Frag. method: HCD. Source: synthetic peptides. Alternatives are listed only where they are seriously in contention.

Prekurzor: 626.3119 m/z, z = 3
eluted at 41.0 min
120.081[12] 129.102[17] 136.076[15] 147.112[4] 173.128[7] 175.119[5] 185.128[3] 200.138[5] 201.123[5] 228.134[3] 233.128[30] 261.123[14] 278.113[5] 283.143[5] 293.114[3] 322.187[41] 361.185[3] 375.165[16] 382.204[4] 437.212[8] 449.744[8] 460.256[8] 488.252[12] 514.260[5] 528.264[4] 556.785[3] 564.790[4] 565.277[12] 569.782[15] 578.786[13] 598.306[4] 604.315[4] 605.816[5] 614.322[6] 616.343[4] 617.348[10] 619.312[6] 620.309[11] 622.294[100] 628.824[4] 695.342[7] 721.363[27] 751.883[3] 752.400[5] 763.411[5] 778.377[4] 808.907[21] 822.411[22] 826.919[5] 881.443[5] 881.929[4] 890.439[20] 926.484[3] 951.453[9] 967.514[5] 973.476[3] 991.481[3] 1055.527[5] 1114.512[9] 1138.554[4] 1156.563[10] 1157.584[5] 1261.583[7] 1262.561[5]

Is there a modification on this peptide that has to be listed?
No modification to report.

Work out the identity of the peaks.
622.294 is y5, 322.187 is y2, 233.128 is a2, 721.363 is y6, 822.411 is y7, 808.907 is y13++, 890.439 is y14++, 375.165 is b3, 569.782 is b9-H2O++, 136.076 is immonium Y, 261.123 is b2, 578.786 is b9++, 488.252 is b4, 565.277 is y4, 120.081 is immonium F, 620.309 is precursor-H2O+++, 1156.563 is b9, 951.453 is y8, 1114.512 is y9, 460.256 is a4, 437.212 is y3, 695.342 is y11++, 1261.583 is y10, 173.128 is TV-CO internal, 619.312 is b10-H2O++, 278.113 is YN internal, 201.123 is TV internal, 175.119 is y1, 200.138 is NI-CO internal, 1055.527 is b8, 881.443 is y14-H2O++, 283.143 is y4++, 763.411 is b6, 1138.554 is b9-H2O, 528.264 is b8++, 881.929 is y14-NH3++, 778.377 is b13++, 616.343 is b5, 361.185 is y6++, 293.114 is YE internal, 228.134 is NI internal, 751.883 is y12++, 926.484 is b7

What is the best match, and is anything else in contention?
PYNIKFYETVGQDFR - 0.99

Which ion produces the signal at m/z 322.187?
The annotation at m/z 322.187 is y2, which stands for the last 2 residues (FR), charge 1+.

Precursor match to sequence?
From the calculated m/z, 626.3125, an error of -0.9 ppm follows.

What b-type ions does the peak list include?
b2, b3, b4, b5, b6, b7, b8, b9 and b13.

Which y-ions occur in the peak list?
y1, y2, y3, y4, y5, y6, y7, y8, y9, y10, y11, y12, y13 and y14.